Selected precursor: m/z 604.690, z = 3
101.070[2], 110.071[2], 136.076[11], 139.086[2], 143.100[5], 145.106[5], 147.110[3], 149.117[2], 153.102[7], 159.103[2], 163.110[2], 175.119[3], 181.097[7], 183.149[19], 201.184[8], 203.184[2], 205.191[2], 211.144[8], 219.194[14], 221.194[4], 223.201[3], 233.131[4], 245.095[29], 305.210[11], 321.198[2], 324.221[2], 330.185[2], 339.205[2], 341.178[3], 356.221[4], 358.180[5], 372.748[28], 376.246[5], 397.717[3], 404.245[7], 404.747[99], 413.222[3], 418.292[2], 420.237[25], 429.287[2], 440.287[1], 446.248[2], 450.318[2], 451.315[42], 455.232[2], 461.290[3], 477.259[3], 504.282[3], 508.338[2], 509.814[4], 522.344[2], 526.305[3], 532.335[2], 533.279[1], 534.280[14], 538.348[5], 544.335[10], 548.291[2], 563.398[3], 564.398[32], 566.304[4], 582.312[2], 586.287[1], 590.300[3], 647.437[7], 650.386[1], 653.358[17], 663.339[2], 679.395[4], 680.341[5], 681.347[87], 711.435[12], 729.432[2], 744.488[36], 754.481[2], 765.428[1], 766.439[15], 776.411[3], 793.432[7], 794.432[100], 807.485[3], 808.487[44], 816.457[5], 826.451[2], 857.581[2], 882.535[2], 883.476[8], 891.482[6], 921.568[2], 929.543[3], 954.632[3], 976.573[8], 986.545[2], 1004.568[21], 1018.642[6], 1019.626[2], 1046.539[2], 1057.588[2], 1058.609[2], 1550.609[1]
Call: (itraq8)-N(deam)GGFIPLPM(ox)IK(itraq8)
Probability correct: 99%
Mods: an iTRAQ 8-plex tag on the N-terminus, deamidation on N1, oxidation on M9 and an iTRAQ 8-plex tag on K11
Formula: C70[13C]14H138N18[15N]2O21S
Intensity explained: 75%
Bonds covered: 10 of 10
Protein match: UDP-Glucose-Pyrophosphorylase/Phosphoglucomutase (UGP/PGM, B7GE51)
Protein positions: 302-312
Observed mass: 1811.048 Da
Annotation: 183.149 internal IP-CO | 211.144 internal IP | 245.095 internal PM(ox) | 305.210 whole tag | 324.221 y3-CH4SO++ | 356.221 y3++ | 358.180 internal LPM(ox) | 372.748 y4-CH4SO++ | 404.747 y4++ | 420.237 b1 | 429.287 y5-CH4SO++ | 451.315 y1 | 455.232 internal PLPM(ox) | 461.290 y5++ | 477.259 b2 | 509.814 y6++ | 534.280 b3 | 564.398 y2 | 647.437 y3-CH4SO | 653.358 a4 | 663.339 b4-H2O | 681.347 b4 | 711.435 y3 | 744.488 y4-CH4SO | 766.439 a5 | 794.432 b5 | 808.487 y4 | 891.482 b6 | 921.568 y5 | 976.573 a7 | 1004.568 b7

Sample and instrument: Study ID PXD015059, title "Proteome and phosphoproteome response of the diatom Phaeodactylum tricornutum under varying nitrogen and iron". The sample was sourced from Phaeodactylum tricornutum. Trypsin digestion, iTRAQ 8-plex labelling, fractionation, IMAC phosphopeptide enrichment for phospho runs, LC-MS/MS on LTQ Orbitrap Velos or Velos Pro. The sample: material: cells. Cleavage enzyme: trypsin. Tandem mass spectra were obtained on LTQ Orbitrap Velos.